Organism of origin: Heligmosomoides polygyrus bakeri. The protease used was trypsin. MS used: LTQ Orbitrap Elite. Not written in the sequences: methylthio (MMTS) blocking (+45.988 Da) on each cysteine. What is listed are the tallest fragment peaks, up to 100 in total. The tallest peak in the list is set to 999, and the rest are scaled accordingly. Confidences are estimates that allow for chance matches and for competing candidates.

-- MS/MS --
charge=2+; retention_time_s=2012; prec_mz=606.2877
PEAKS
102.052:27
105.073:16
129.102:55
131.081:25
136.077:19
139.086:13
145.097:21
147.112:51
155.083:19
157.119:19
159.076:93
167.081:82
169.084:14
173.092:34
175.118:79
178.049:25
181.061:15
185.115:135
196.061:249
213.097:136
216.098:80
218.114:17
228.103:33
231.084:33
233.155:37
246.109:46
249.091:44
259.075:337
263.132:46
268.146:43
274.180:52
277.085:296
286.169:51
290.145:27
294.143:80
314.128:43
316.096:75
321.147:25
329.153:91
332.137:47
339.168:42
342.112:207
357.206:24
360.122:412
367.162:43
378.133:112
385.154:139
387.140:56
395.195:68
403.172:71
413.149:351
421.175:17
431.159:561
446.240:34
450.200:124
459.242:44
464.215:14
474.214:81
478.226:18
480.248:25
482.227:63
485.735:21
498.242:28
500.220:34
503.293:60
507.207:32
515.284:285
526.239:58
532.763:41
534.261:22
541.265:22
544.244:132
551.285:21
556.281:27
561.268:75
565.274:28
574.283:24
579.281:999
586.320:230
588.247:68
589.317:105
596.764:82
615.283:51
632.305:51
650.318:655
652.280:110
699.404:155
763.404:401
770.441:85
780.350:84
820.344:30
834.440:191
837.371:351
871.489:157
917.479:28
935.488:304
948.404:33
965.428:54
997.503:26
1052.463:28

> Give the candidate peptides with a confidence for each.
EM(ox)TALAPSTM(ox)K
How sure: 99%

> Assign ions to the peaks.
y1 +K 147.112
y3 +TM(ox) 395.195
y4 +S 482.227
y5 +P 579.281
y5 2+ 290.145
y6 +A 650.318
y7 +L 763.404
y8 +A 834.440
y9 +T 935.488
b2 +EM(ox) 277.085
b3 +T 378.133
y1-H2O 129.102
y4-H2O 464.215
y5-CH4SO 515.284
y5-H2O 561.268
y6-CH4SO 586.320
y6-H2O 632.305
y7-CH4SO 699.404
y8-CH4SO 770.441
y9-CH4SO 871.489
y9-H2O 917.479
y9-H2O 2+ 459.242
y10-H2O 2+ 532.763
b2-H2O 259.075
b3-H2O 360.122
b4-H2O 431.159
b5-H2O 544.244
b6-H2O 615.283
a2 249.091
internal-TA-CO 145.097
internal-TA-H2O 155.083
internal-TA 173.092

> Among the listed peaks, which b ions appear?
b2 and b3.

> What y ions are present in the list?
y1, y3, y4, y5, y6, y7, y8 and y9.